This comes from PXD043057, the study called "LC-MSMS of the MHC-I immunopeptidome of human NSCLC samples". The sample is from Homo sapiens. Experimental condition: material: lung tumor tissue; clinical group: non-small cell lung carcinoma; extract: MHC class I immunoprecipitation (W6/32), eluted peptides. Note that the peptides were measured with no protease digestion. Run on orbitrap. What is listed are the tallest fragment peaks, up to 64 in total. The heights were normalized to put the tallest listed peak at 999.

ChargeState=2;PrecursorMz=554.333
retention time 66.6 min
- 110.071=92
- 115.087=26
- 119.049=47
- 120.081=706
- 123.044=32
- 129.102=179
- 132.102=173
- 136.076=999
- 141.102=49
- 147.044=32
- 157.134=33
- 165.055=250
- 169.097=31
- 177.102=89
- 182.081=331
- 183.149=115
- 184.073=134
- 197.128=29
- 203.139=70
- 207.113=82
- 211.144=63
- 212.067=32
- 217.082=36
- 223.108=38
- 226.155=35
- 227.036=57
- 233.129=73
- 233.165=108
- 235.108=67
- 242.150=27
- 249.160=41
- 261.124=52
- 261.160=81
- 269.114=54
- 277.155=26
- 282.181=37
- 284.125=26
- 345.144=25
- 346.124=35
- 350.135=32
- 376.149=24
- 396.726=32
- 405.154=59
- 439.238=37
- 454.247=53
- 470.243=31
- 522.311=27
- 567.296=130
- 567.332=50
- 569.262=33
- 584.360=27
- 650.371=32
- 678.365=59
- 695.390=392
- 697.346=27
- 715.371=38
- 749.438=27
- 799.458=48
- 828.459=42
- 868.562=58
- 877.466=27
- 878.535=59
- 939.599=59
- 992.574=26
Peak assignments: {"y1 +L": 132.102, "y2 +A": 203.139, "b2 +KP": 226.155, "b4 +PM": 454.247, "b5 +L": 567.332, "b6 +Q": 695.390, "b7^2 +P": 396.726, "b6-17": 678.365}
Proposed sequence: KPPMLQPLAL
Confidence: probable
Other contenders: n/a
Molecular formula: C52H90N12O12S | Calculated mass: 1106.6522 Da | Explained intensity: 15% | Backbone bonds with an ion: 7 of 9 | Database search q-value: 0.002 | Species: Homo sapiens | Neutral mass: 1106.651 Da